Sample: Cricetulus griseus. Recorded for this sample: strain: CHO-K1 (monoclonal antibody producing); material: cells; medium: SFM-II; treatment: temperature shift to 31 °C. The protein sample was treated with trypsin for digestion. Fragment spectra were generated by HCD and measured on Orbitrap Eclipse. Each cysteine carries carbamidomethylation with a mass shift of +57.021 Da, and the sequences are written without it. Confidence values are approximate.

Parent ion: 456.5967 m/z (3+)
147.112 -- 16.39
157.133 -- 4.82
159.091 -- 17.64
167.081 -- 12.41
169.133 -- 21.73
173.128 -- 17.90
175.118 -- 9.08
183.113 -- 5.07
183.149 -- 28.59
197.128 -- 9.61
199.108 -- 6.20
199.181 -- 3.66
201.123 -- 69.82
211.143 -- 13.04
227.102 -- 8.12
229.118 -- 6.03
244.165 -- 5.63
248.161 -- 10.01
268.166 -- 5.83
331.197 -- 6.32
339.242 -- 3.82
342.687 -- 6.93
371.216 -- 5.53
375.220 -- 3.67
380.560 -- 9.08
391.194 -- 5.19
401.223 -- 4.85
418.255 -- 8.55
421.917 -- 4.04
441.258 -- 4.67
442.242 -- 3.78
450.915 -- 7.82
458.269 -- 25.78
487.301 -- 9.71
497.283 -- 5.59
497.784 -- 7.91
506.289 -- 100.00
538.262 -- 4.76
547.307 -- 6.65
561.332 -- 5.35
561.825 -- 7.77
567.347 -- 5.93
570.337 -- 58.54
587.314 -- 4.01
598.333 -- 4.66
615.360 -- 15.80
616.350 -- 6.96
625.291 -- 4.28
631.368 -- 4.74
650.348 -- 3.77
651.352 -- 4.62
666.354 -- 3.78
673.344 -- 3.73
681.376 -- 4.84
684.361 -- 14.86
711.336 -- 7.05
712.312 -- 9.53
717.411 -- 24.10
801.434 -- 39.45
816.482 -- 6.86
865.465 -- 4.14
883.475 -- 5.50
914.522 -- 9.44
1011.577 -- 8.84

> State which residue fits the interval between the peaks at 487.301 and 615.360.
The difference is 128.059, which corresponds to glutamine (Q), residue mass 128.059.

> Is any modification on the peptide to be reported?
No modifications to list.

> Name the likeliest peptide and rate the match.
DIKPIWQRPSK (99%)

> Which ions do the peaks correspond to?
y(1) at 147.112, y(3) at 331.197, y(4) at 487.301, y(5) at 615.360, y(6) at 801.434, y(6)++ at 401.223, y(7) at 914.522, y(8) at 1011.577, y(8)++ at 506.289, y(9)++ at 570.337, y(9)+++ at 380.560, y(10)+++ at 418.255, b(2) at 229.118, b(5) at 567.347, y(5)-NH3 at 598.333, y(8)-H2O++ at 497.283, y(8)-NH3++ at 497.784, y(9)-H2O++ at 561.332, y(9)-NH3++ at 561.825, a(2) at 201.123, parent-NH3+++ at 450.915, int(PI-CO) at 183.149, int(PI) at 211.143, imm(W) at 159.091